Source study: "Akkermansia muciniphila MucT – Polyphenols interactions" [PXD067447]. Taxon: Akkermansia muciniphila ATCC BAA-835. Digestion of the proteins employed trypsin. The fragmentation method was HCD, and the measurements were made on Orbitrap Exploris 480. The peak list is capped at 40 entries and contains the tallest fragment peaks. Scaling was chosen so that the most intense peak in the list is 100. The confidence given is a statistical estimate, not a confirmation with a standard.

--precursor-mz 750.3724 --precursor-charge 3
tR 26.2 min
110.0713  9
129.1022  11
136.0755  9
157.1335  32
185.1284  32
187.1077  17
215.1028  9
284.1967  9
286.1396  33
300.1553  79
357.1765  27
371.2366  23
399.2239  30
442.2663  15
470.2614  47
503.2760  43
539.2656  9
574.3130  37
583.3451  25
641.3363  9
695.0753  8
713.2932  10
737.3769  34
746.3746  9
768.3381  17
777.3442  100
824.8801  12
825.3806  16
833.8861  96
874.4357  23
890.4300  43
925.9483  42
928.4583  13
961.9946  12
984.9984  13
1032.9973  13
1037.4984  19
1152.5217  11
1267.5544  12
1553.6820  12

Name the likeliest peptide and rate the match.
{"LADVAIIGTQDDYHYAPCRK": "99%"}

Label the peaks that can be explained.
110.0713  imm H
129.1022  y_1-18
136.0755  imm Y
157.1335  a_2
185.1284  b_2
187.1077  int(DV-28)
215.1028  int(DV)
284.1967  int(VAI)
286.1396  int(ADV)
300.1553  b_3
357.1765  int(ADVA)
399.2239  b_4
442.2663  a_5
470.2614  b_5
503.2760  y_4
574.3130  y_5
583.3451  b_6
737.3769  y_6
768.3381  y_13-18(2+)
777.3442  y_13(2+)
824.8801  y_14-18(2+)
825.3806  y_14-17(2+)
833.8861  y_14(2+)
874.4357  y_7
890.4300  y_15(2+)
925.9483  y_16(2+)
1032.9973  y_18(2+)
1037.4984  y_8
1152.5217  y_9
1267.5544  y_10
1553.6820  y_13

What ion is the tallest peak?
The peak at m/z 777.3442 comes from y_13(2+), that is, the last 13 residues (GTQDDYHYAPCRK), charge 2+.

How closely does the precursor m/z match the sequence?
Expected m/z 750.3722; deviation +0.3 ppm.

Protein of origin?
Oxidoreductase domain protein (Amuc_2166, B2UPU5), residues 75 to 94.

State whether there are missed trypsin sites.
The count is 1, after R19.